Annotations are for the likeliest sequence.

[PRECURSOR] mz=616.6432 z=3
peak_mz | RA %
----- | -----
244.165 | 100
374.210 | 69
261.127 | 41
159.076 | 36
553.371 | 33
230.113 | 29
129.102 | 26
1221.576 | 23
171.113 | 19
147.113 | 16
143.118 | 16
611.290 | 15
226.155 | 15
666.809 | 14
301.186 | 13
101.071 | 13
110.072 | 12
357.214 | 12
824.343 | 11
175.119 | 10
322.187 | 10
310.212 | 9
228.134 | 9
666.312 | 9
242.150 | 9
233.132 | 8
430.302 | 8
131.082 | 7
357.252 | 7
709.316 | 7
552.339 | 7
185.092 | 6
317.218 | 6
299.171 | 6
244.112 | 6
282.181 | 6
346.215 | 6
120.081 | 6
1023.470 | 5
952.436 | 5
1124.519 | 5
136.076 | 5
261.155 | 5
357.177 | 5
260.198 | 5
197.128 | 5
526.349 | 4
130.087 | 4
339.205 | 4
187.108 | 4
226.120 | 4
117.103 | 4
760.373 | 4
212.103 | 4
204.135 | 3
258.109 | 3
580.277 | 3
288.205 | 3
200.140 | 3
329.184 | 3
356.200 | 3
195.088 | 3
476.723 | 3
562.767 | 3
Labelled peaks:
m/z 175.12: y1
m/z 322.19: y2
m/z 226.12: y3²⁺
m/z 580.28: y4
m/z 709.32: y5
m/z 824.34: y6
m/z 952.44: y7
m/z 476.72: y7²⁺
m/z 1023.47: y8
m/z 1124.52: y9
m/z 562.77: y9²⁺
m/z 1221.58: y10
m/z 611.29: y10²⁺
m/z 760.37: y13²⁺
m/z 159.08: b2
m/z 230.11: b3
m/z 329.18: b4
m/z 666.31: y11-H2O²⁺
m/z 666.81: y11-NH3²⁺
m/z 212.10: b3-H2O
m/z 131.08: a2
m/z 301.19: a4
m/z 228.13: GAV internal
m/z 242.15: AVA internal
m/z 299.17: AVQ internal
m/z 101.07: imm(Q)
m/z 120.08: imm(F)
Top candidate: TGAVAVQPTAKDEEEFR [99%]
Calculated monoisotopic mass: 1846.9061 Da | Cleavages seen: 13 of 16 | Organism: Neurospora crassa | Precursor neutral mass: 1846.908 Da | Order not fixed by the main ion series: T1-G2, A5-Q7

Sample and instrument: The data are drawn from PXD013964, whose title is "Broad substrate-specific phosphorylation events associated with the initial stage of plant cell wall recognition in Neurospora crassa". The sample comes from Neurospora crassa. Recorded for this sample: strain: FGSC 2489; genotype: wild type; medium: Vogel's salts, pre-grown on 2% sucrose; treatment: glucomannodextrins; dose: 2 mM; time: 2 minute. Proteolytic enzyme: trypsin. Instrument | Q Exactive.